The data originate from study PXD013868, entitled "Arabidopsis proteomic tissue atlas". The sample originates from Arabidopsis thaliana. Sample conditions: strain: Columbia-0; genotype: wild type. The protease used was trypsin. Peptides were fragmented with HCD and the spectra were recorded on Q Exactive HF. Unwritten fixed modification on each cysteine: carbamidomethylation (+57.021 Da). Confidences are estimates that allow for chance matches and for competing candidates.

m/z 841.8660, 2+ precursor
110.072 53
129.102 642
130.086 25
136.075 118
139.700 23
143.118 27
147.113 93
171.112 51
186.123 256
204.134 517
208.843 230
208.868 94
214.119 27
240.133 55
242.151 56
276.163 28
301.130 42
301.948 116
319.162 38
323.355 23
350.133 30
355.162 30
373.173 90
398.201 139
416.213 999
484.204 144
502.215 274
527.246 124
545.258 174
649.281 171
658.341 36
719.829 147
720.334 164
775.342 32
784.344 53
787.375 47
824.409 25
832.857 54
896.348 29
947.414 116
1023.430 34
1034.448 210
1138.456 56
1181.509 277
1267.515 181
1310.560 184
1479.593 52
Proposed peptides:
1) DEKEFSCEIEPDGK, 99%
Modified residues: only the fixed ones
Formula: C70H107N17O29S
Calculated mass: 1681.7141 Da
Mass error: +2.0 ppm
Matched intensity: 83%
Cleavages seen: 13 of 13
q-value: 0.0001
Organism: Arabidopsis thaliana
Order not fixed by the main ion series: none
Explained peaks:
- y4, 416.213
- y1-H2O, 129.102
- y2, 204.134
- y10, 1181.509
- b4, 502.215
- y2-H2O, 186.123
- y9, 1034.448
- y11, 1310.560
- b10, 1267.515
- y5, 545.258
- b5, 649.281
- y12++ isotope, 720.334
- y12++, 719.829
- b4-H2O, 484.204
- y4-H2O, 398.201
- y5-H2O, 527.246
- y8, 947.414
- y1, 147.113
- b3, 373.173
- parent-H2O++, 832.857
- y13++, 784.344
- b12, 1479.593
- y7, 787.375
- y3, 319.162
- y6, 658.341
- y13-H2O++, 775.342
- b3-H2O, 355.162
- b7, 896.348
- y1-NH3, 130.086